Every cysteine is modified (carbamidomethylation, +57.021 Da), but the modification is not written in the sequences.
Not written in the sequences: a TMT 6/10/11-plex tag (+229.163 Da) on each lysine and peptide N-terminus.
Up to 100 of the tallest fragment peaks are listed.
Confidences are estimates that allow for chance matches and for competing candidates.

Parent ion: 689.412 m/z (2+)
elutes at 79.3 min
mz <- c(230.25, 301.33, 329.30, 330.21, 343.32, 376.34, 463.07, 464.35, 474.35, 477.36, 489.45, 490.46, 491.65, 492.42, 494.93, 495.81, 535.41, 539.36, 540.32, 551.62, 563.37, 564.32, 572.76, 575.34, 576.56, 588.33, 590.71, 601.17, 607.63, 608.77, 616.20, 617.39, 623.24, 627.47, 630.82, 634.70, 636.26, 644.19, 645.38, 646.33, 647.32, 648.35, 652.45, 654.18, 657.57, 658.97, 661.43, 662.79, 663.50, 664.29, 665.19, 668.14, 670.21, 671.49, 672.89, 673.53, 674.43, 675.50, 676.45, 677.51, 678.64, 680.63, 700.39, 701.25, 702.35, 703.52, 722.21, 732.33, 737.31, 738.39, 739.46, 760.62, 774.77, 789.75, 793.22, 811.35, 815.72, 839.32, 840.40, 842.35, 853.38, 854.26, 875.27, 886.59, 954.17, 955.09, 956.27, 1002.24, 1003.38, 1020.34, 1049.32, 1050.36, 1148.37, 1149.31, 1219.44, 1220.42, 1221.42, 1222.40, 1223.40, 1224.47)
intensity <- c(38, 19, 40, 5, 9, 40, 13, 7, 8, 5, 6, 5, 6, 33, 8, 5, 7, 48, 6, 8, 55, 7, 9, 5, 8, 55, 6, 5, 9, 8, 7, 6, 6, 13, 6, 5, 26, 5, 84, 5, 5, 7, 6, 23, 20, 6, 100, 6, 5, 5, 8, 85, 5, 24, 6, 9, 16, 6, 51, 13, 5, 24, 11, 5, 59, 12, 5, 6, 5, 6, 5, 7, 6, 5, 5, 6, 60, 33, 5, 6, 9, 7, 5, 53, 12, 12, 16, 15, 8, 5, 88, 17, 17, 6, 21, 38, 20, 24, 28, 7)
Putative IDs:
* VYALYYK: 99%
PTMs: only the fixed ones
Chemical formula: C63[13C]8H106N10[15N]2O15
Intensity explained: 28%
Cleavages seen: 6 of 6
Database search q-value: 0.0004
Annotated peaks:
376.34 → y1
539.36 → y2
702.35 → y3
886.59 → y5
329.30 → b1
492.42 → b2
563.37 → b3
676.45 → b4
474.35 → b2-H2O
301.33 → a1
464.35 → a2
535.41 → a3
680.63 → precursor-H2O++
540.32 → y2 M+1
564.32 → b3 M+1
677.51 → b4 M+1
703.52 → y3 M+1

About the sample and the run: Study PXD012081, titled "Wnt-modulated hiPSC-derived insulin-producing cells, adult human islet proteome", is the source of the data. Organism of origin: Homo sapiens. Sample details: run type: fraction series; material: hiPSC-derived pancreatic endocrine cells and adult pancreatic islets (mixed in TMT pool); extract: basic pH reversed-phase peptide fraction. The proteins had been digested by trypsin. Instrument = Orbitrap Fusion; fragmentation = CID. Fragment m/z values are accurate only to about 0.5.